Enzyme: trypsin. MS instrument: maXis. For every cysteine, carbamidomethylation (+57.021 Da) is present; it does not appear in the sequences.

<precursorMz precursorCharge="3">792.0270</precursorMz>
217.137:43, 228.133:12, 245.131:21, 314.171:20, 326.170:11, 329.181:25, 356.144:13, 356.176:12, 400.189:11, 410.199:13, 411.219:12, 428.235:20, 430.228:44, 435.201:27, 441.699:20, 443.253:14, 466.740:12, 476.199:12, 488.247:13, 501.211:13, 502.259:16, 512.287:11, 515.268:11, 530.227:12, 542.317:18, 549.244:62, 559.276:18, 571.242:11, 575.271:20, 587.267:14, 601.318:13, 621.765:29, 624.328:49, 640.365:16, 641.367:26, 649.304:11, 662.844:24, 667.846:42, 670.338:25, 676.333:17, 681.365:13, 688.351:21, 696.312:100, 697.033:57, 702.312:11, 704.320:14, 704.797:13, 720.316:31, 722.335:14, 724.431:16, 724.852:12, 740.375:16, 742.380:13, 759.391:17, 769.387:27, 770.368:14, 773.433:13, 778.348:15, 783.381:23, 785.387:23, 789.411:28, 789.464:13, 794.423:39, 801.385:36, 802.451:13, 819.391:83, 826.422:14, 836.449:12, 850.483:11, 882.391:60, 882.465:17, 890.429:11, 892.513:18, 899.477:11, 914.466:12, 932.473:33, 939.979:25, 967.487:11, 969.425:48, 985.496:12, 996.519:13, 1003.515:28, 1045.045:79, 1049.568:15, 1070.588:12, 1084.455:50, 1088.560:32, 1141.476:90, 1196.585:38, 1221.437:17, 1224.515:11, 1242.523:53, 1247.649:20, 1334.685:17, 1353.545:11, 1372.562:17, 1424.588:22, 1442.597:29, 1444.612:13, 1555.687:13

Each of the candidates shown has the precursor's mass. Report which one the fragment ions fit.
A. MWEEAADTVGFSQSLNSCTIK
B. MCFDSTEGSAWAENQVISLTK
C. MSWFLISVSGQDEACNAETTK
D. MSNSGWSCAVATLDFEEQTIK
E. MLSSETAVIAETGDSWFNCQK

Choose E, MLSSETAVIAETGDSWFNCQK. Matched b and y ions per candidate: 0 for A, 0 for B, 0 for C, 0 for D and 19 for E.

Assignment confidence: 99%
Ions assigned: 435.201: y3, 549.244: y4, 696.312: y5, 882.391: y6, 441.699: y6^2+, 969.425: y7, 1084.455: y8, 1141.476: y9, 571.242: y9^2+, 1242.523: y10, 621.765: y10^2+, 1442.597: y12, 1555.687: y13, 778.348: y13^2+, 245.131: b2, 720.316: b7, 819.391: b8, 932.473: b9, 1003.515: b10, 1224.515: y10-H2O, 1353.545: y11-H2O, 1424.588: y12-H2O, 530.227: b5-H2O, 702.312: b7-H2O, 801.385: b8-H2O, 914.466: b9-H2O, 985.496: b10-H2O, 217.137: a2, 314.171: int. IAE